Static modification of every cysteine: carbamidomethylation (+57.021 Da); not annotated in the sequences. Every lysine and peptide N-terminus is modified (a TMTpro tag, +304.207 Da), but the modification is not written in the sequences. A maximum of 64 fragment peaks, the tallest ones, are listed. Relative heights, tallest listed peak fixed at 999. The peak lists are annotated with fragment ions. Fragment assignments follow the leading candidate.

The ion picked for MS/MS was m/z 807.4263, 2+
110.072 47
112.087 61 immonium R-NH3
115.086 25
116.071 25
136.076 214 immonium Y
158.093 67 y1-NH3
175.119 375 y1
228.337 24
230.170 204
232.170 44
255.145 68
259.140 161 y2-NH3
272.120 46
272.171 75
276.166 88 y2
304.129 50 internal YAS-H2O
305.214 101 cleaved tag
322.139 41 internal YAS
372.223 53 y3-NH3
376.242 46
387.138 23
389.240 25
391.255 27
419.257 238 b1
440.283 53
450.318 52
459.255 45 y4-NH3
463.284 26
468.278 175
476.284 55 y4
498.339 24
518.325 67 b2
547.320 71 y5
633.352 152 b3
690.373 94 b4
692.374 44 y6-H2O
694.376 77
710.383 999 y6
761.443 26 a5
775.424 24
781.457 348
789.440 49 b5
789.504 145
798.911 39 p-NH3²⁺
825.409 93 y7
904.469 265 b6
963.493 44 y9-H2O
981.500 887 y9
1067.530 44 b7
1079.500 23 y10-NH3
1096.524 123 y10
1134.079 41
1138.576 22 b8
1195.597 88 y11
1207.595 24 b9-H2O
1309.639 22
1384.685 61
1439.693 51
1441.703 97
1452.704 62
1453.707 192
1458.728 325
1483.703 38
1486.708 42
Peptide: NVDGVN[+0.9840]YASITR (99%)
Chemical formula: C63[13C]7H113N17[15N]2O24
Error: -0.1 ppm
Bonds covered: 10 of 11
From protein: Cathepsin Z (CTSZ, Q9UBR2)
Protein positions: 70-81
Observed mass: 1612.838 Da
Residues whose order the peaks leave open: S9-I10

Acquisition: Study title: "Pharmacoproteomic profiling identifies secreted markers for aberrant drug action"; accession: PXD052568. The origin of the sample is Homo sapiens. Recorded for this sample: strain: HepaRG. The proteins had been digested by trypsin.